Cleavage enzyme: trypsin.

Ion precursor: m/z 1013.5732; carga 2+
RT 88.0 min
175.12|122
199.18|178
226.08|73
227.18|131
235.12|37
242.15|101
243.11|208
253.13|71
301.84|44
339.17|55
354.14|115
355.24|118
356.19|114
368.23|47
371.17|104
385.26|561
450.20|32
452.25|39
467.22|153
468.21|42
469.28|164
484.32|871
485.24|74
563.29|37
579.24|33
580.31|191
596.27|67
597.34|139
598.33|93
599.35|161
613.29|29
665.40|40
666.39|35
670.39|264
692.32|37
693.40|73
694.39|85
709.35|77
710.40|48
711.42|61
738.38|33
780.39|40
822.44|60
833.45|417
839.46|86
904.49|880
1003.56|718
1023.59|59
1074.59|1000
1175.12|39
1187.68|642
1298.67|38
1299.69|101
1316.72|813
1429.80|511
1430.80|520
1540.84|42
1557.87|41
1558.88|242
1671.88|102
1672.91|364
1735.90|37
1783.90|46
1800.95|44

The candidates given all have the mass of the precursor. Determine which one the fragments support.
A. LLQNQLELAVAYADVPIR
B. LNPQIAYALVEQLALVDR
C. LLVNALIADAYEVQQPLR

The answer is A, LLQNQLELAVAYADVPIR. Matched fragment ions of the b and y series: 19 for A, 1 for B and 3 for C.

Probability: 0.99
Labelled peaks:
175.12,y1
199.18,a2
227.18,b2
242.15,int(LQ)
243.11,int(QN)
355.24,b3
368.23,y3-NH3
371.17,int(QNQ)
385.26,y3
452.25,b4-NH3
469.28,b4
484.32,y4
580.31,b5-NH3
597.34,b5
599.35,y5
670.39,y6
693.40,b6-NH3
822.44,b7-NH3
833.45,y7
839.46,b7
904.49,y8
1003.56,y9
1023.59,b9
1074.59,y10
1187.68,y11
1299.69,y12-NH3
1316.72,y12
1429.80,y13
1430.80,y13 isotope
1540.84,y14-NH3
1557.87,y14